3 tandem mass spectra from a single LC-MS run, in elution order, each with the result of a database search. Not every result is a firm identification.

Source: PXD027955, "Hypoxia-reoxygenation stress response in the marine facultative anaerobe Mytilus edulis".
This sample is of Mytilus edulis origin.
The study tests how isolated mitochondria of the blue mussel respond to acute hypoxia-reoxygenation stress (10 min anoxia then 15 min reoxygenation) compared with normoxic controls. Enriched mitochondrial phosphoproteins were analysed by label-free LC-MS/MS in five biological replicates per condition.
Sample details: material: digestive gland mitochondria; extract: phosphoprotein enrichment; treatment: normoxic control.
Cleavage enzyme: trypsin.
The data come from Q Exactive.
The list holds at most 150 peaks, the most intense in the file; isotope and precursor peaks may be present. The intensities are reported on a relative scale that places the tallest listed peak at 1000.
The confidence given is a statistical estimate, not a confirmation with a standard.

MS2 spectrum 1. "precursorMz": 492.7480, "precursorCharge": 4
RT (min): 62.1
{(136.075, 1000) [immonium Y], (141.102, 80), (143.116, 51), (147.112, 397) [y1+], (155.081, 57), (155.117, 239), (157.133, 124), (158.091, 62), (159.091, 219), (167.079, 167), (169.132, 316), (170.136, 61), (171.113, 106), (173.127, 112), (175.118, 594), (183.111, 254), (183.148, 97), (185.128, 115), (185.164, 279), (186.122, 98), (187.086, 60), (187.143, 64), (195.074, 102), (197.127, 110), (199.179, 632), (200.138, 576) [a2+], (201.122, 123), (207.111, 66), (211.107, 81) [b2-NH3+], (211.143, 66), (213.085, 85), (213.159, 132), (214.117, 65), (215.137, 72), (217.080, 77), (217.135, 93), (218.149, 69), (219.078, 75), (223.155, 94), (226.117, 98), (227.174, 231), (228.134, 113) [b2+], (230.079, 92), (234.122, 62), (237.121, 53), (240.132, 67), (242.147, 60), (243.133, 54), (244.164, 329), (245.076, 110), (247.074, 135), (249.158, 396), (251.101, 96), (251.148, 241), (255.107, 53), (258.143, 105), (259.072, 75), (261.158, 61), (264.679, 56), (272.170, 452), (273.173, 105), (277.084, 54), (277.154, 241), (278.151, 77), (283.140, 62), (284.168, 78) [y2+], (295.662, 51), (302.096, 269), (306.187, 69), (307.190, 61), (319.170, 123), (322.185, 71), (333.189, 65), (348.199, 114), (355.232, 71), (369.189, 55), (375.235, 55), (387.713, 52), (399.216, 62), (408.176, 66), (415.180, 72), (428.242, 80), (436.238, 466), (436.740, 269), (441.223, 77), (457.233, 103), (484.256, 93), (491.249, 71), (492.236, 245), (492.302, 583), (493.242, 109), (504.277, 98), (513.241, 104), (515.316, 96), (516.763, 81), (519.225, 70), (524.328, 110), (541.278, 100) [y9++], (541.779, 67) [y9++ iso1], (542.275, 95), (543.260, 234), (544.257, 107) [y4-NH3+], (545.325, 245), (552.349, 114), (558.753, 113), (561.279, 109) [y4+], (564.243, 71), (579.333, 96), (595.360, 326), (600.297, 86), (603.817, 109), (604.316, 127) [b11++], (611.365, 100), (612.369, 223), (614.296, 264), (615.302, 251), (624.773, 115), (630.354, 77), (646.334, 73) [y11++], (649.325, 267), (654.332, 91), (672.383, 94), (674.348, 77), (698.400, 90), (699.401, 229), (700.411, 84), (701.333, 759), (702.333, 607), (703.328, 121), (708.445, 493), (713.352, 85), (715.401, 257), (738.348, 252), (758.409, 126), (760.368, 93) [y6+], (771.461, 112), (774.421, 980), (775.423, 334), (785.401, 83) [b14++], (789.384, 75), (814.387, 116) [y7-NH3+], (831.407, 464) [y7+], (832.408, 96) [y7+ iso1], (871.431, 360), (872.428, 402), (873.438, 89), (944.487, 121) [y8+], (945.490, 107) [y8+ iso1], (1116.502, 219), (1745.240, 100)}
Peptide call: NIEM[Oxidation]ATPLHIAAQYNHK isolated at M+1
Assignment confidence: favoured
Close rivals: N[Deamidated]IEM[Oxidation]ATPLHIAAQYNHK, outside chance
Either deamidation, or the instrument picked a heavier isotope.
Neutral mass: 1966.963 Da (M+1 peak)

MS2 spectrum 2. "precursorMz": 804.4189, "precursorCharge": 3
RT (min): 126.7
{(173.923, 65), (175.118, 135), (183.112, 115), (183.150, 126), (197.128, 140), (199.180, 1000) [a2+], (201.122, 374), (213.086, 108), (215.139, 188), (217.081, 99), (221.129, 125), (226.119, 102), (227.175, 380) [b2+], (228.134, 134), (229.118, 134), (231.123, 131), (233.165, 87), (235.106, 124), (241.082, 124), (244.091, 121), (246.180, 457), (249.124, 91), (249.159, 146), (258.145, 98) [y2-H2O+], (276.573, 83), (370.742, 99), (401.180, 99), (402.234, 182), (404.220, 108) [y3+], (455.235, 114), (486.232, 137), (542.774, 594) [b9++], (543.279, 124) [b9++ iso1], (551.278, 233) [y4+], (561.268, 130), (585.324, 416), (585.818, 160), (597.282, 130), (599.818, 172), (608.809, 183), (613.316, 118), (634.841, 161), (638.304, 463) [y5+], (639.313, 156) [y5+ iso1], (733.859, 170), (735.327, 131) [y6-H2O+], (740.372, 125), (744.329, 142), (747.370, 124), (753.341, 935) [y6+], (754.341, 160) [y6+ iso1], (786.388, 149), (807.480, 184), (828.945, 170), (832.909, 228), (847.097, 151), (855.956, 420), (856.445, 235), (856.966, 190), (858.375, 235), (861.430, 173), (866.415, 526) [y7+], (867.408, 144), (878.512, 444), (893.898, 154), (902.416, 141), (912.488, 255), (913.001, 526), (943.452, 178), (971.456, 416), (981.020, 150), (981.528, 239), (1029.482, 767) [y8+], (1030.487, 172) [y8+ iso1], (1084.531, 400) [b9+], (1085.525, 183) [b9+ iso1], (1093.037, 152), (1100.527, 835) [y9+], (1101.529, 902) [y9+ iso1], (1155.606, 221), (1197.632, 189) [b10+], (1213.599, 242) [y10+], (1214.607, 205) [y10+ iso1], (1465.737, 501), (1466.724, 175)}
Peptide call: LLSDFKHENIIAYIDSFQEK isolated at M+1
Assignment confidence: secure
Close rivals: n/a
Calculated mass: 2409.2216 Da; Intensity explained: 43%; Neutral mass: 2410.235 Da (M+1 peak); Order not fixed by the main ion series: S3-N9, Q18-K20

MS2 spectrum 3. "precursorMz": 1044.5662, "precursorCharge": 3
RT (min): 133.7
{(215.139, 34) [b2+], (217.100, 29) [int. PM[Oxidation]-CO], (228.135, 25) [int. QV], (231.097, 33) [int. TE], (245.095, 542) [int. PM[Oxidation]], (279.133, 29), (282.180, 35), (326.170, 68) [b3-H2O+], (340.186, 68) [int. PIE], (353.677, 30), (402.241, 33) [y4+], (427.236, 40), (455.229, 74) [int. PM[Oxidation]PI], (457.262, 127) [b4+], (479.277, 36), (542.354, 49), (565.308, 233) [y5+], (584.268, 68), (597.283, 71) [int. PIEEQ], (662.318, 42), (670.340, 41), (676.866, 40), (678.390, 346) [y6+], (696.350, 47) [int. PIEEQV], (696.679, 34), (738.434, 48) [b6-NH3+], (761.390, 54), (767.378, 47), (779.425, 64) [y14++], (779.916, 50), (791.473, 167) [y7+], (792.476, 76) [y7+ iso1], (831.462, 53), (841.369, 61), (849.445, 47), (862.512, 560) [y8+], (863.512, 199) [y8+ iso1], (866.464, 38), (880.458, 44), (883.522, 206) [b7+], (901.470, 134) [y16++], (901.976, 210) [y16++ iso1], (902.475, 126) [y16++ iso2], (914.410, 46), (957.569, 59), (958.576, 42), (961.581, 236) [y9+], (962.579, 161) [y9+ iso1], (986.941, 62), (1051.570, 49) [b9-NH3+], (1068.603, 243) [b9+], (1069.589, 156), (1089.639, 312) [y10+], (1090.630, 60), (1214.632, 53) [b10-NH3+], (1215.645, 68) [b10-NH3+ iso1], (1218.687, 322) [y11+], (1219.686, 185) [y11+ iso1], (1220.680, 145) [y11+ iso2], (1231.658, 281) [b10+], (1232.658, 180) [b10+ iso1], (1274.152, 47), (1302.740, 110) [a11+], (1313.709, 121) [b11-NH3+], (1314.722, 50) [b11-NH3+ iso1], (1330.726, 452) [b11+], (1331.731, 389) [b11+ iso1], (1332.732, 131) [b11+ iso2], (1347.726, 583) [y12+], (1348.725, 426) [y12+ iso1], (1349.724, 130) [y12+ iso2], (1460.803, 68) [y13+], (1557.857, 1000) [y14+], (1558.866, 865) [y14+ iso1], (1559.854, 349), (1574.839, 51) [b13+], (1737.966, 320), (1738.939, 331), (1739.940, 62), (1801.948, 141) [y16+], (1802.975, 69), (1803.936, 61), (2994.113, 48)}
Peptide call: LTELLK[Carbamidomethyl]QGQYVPM[Oxidation]PIEEQVAIIYAGVR
Assignment confidence: favoured
Close rivals: n/a
Neutral mass: 3130.677 Da